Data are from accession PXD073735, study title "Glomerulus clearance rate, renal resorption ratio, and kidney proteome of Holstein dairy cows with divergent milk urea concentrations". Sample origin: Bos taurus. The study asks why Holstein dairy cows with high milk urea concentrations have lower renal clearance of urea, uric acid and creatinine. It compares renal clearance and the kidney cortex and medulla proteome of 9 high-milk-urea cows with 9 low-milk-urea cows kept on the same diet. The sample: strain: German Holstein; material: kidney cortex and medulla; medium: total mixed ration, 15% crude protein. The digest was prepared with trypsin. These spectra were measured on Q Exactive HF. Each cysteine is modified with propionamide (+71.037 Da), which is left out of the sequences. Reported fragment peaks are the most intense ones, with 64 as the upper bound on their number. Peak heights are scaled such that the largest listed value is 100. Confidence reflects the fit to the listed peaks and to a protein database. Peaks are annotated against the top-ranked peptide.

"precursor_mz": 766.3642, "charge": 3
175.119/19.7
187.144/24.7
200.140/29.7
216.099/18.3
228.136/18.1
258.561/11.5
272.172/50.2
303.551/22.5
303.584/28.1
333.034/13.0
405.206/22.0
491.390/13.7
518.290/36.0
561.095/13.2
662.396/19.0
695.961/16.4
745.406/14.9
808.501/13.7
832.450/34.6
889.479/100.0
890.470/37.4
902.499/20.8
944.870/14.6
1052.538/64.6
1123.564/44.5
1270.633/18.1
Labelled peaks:
m/z 175.119: y1
m/z 216.099: b2
m/z 405.206: y3
m/z 518.290: y4
m/z 745.406: y6
m/z 832.450: y7
m/z 889.479: y8
m/z 1052.538: y9
m/z 1123.564: y10
m/z 1270.633: y11
Peptide matches:
  SQDGESFLYFAYGSNLLTER, probability 0.99
Formula: C103H149N25O35
Theoretical neutral mass: 2296.0648 Da
Error: +2.6 ppm
Explained intensity: 52%
Backbone bonds with an ion: 10 of 19
Organism: Bos taurus
Observed mass: 2296.071 Da